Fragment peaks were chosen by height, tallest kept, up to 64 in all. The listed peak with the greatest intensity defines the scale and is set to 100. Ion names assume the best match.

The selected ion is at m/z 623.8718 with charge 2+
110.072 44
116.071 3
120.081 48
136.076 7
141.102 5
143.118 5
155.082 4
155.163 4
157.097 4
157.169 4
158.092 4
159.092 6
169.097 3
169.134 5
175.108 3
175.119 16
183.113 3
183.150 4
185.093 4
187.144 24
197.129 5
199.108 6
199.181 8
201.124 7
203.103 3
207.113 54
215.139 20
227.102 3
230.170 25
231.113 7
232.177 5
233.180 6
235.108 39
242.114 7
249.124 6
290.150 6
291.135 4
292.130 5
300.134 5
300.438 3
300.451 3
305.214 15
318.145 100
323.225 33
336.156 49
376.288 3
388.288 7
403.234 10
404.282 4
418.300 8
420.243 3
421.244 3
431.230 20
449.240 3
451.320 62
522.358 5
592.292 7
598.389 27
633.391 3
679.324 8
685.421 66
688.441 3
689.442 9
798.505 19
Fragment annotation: 451.32 -> y(1) +K(tmtpro), 598.39 -> y(2) +F, 685.42 -> y(3) +S, 798.51 -> y(4) +I, 235.11 -> b(2) +SF, 336.16 -> b(3) +T, 449.24 -> b(4) +L, 318.15 -> b(3)-H2O, 431.23 -> b(4)-H2O, 207.11 -> a(2), 421.24 -> a(4), 183.11 -> IS-H2O internal, 187.14 -> TL-CO internal, 197.13 -> TL-H2O internal, 201.12 -> IS internal, 215.14 -> TL internal, 231.11 -> FT-H2O internal, 249.12 -> FT internal, 120.08 -> Imm-F, 305.21 -> tag ion
Possible peptides: {"SFTLISFK(tmtpro)": "near certain"}
Mass error: -0.3 ppm; Explained intensity: 64%; From protein: Carnitine O-palmitoyltransferase 1, muscle isoform (CPT1B, Q92523); Residues: 456-463; Organism: Homo sapiens

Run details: Species: Homo sapiens. The sample was digested using trypsin. Spectra from Q Exactive HF-X. Note that fragments of known charge are reported as if singly charged.